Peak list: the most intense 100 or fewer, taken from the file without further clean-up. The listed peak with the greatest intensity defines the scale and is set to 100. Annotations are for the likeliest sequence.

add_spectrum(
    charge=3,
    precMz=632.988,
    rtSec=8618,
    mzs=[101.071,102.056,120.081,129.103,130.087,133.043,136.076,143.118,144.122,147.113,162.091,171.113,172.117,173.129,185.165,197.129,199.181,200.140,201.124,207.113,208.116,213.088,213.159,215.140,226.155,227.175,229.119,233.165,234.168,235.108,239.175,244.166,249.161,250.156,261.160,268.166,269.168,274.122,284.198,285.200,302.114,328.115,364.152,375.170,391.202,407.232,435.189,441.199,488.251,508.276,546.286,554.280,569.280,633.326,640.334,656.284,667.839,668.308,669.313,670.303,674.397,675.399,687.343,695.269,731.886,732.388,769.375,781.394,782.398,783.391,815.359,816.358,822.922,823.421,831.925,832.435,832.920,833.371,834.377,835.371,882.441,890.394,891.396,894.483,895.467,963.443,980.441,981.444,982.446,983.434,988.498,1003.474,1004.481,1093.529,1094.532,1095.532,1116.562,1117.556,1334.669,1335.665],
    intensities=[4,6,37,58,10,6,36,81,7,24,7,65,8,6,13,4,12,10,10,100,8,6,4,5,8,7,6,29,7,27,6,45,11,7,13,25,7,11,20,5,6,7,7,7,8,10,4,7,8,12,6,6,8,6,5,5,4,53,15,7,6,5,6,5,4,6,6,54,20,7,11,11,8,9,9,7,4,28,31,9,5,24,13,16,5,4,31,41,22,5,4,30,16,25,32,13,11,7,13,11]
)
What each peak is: 147.113 -> y1; 244.166 -> y2; 407.232 -> y3; 508.276 -> y4; 668.308 -> y5; 781.394 -> y6; 391.202 -> y6^2; 894.483 -> y7; 1334.669 -> y11; 667.839 -> y11^2; 731.886 -> y12^2; 831.925 -> y14^2; 235.108 -> b2; 364.152 -> b3; 435.189 -> b4; 890.394 -> b8; 1003.474 -> b9; 1116.562 -> b10; 129.103 -> y1-18; 130.087 -> y1-17; 226.155 -> y2-18; 822.922 -> y14-18^2; 207.113 -> a2; 199.181 -> internal-LL-28; 200.140 -> internal-AK; 201.124 -> internal-DL-28; 213.088 -> internal-PD; 227.175 -> internal-LL; 229.119 -> internal-DL; 274.122 -> internal-IC[Carbamidomethyl]; 328.115 -> internal-PDD; 375.170 -> internal-IC[Carbamidomethyl]T; 441.199 -> internal-PDDL; 554.280 -> internal-PDDLL; 102.056 -> E immonium; 120.081 -> F immonium; 133.043 -> C(cam) immonium; 136.076 -> Y immonium; 208.116 -> a2 iso1; 669.313 -> y5 iso1; 732.388 -> y12^2 iso1; 782.398 -> y6 iso1; 823.421 -> y14-18^2 iso1; 891.396 -> b8 iso1; 1004.481 -> b9 iso1; 1117.556 -> b10 iso1; 1335.665 -> y11 iso1
Rank 1: SFEAKPDDLLIC[Carbamidomethyl]TYPK [99%]
Modifications: carbamidomethylation on C12
Chemical formula: C86H133N19O27S
Calculated mass: 1895.9339 Da
Organism: Homo sapiens
Order taken from the database: S1-F2, P6-D8

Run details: Sampled organism(s): Homo sapiens. Fragment ions were generated by HCD.